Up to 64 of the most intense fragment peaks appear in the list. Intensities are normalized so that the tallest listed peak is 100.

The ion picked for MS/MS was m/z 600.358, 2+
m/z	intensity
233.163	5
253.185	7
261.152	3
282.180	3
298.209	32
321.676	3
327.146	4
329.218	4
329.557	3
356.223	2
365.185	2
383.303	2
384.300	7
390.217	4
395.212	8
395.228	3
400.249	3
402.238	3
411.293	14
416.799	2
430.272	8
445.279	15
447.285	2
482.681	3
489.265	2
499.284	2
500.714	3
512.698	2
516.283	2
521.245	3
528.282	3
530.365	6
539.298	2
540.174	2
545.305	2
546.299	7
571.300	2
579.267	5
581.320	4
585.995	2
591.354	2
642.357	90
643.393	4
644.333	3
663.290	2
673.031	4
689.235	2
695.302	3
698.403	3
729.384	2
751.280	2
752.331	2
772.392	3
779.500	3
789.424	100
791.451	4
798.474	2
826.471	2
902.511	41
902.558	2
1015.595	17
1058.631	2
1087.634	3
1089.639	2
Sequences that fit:
1) LALIFPDAIAR (99%)
Modified residues: none
Elemental formula: C57H94N14O14
Calculated monoisotopic mass: 1198.7074 Da
Matched intensity: 69%
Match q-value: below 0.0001
From protein: Magnesium and cobalt efflux protein corC-like protein (CCNA_00369, A0A0H3C5Q3)
Protein positions: 127-137
Taxon: Caulobacter vibrioides
Observed mass: 1198.701 Da
Order taken from the database: L1-A2, A8-R11
Assignments: b3+ 298.209 | y6++ 321.676 | y7++ 395.212 | b4+ 411.293 | y4+ 430.272 | ALIF internal 445.279 | y5-NH3+ 528.282 | y5+ 545.305 | p-H2O++ 591.354 | y6+ 642.357 | y7-NH3+ 772.392 | y7+ 789.424 | y8+ 902.511 | y9+ 1015.595

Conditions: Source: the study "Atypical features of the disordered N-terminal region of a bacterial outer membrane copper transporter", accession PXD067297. This one is from Caulobacter vibrioides NA1000. The protein sample was treated with trypsin for digestion. The peptides were measured on timsTOF Pro.